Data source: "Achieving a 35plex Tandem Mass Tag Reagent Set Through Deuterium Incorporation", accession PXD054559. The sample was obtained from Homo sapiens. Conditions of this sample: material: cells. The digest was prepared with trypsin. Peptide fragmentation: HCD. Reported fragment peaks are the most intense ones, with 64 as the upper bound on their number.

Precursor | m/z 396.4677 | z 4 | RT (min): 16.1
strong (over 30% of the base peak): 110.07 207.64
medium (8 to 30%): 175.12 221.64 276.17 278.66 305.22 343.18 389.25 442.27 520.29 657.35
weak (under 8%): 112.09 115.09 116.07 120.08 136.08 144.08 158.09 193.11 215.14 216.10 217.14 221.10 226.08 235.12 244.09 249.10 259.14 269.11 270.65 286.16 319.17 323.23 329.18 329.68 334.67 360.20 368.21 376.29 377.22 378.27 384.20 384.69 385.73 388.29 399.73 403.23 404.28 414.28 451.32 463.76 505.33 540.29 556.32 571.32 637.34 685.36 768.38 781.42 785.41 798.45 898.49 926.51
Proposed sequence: [+304.2071]-HNEIQHMITR (99%)
PTMs: a TMTpro tag on the N-terminus; Monoisotopic mass: 1581.8370 Da; Precursor mass error: +2.9 ppm; Matched intensity: 73%; Backbone bonds with an ion: 9 of 9; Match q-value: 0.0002; Organism: Homo sapiens; Order not shown by the fragments: none
Ions assigned:
immonium H 110.07
immonium R-NH3 112.09
y1-NH3 158.09
y1 175.12
internal IT 215.14
internal NE-CO 216.10
b1++ 221.64
internal NE-H2O 226.08
internal NE 244.09
y2-NH3 259.14
internal HM 269.11
y2 276.17
b2++ 278.66
cleaved tag 305.22
y5++ 329.18
b3-NH3++ 334.67
b3++ 343.18
y6-H2O++ 384.20
y6-NH3++ 384.69
y3 389.25
b4++ 399.73
a1 414.28
b1 442.27
b5++ 463.76
y4 520.29
b2 556.32
y5 657.35
b3 685.36
y6-NH3 768.38
b4-NH3 781.42
y6 785.41
b4 798.45
y7 898.49
b5 926.51